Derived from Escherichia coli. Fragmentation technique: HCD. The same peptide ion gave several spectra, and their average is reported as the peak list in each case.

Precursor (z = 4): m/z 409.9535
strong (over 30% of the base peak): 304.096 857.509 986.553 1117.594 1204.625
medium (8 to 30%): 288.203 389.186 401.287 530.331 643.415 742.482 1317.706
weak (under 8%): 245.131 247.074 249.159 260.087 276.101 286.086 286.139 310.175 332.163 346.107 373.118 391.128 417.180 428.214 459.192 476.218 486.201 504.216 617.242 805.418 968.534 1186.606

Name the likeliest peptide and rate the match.
1. GDMLSM[+15.9949]EDVLEILR - 0.99

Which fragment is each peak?
int ML 245.131
int DM 247.074
a3 276.101
b3-H2O 286.086
y2 288.203
b3 304.096
int MLS 332.163
a4 389.186
y3 401.287
b4 417.180
a5 476.218
b5-H2O 486.201
b5 504.216
y4 530.331
y5 643.415
y6 742.482
y7 857.509
y8-H2O 968.534
y8 986.553

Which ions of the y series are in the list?
y2, y3, y4, y5, y6, y7 and y8.

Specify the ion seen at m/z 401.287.
The m/z 401.287 peak is y3, meaning the last 3 residues (ILR), charge 1+.

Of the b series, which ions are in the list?
b3, b4 and b5.